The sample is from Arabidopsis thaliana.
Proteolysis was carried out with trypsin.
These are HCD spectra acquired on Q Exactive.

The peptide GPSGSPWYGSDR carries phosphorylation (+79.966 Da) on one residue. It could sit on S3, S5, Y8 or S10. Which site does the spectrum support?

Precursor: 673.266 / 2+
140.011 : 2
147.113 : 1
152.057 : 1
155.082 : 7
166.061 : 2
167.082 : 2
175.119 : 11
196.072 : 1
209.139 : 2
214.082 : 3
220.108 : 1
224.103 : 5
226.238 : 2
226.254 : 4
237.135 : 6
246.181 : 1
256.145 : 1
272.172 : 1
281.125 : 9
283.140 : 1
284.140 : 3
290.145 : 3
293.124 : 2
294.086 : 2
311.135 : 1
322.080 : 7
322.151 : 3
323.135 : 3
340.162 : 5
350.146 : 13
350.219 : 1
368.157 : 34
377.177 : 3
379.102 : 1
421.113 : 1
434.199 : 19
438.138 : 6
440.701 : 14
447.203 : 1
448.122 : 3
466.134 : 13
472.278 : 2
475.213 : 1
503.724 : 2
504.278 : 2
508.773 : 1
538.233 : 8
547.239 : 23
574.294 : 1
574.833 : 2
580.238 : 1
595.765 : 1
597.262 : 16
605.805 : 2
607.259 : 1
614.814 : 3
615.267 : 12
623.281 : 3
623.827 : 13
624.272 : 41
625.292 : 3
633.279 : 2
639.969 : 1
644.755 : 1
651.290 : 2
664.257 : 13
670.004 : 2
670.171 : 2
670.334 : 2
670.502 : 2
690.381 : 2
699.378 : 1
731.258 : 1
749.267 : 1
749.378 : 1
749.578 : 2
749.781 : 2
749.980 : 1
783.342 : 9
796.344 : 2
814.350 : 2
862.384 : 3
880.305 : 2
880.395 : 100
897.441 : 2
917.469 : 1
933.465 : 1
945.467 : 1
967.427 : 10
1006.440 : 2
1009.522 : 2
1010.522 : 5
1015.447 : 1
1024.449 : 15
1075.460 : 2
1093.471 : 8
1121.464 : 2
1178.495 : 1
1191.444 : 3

The modification is on S3: GPS[Phospho]GSPWYGSDR. Looking at b3 at 322.080, y8 at 967.427 and y9 at 1024.449, the match is with S3, not with S5. Placement on S3 fits y5 at 597.262, y7 at 880.395 and y9 at 1024.449; placement on Y8 does not. Supporting ion data: y4 at 434.199, y5 at 597.262 and y7 at 880.395. Fit: S3, not S10.

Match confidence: 0.99
Ion assignments: 155.08 = b2 | 175.12 = y1 | 224.10 = b3-H3PO4 | 256.15 = int PW-CO | 281.13 = b4-H3PO4 | 284.14 = int PW | 290.15 = y2 | 294.09 = a3 | 322.08 = b3 | 368.16 = b5-H3PO4 | 377.18 = y3 | 379.10 = b4 | 434.20 = y4 | 438.14 = a5 | 440.70 = y7++ | 447.20 = int PWY | 448.12 = b5-H2O | 466.13 = b5 | 475.21 = y8-H2O++ | 503.72 = y9-H2O++ | 547.24 = y10-H3PO4++ | 580.24 = y5-NH3 | 595.77 = y11-H3PO4++ | 597.26 = y5 | 624.27 = precursor-H3PO4++ | 644.76 = y11++ | 651.29 = b7-H3PO4 | 664.26 = precursor-H2O++ | 731.26 = b7-H2O | 749.27 = b7 | 783.34 = y6 | 814.35 = b8-H3PO4 | 862.38 = y7-H2O | 880.40 = y7 | 967.43 = y8 | 1006.44 = y9-H2O | 1024.45 = y9 | 1093.47 = y10-H3PO4 | 1191.44 = y10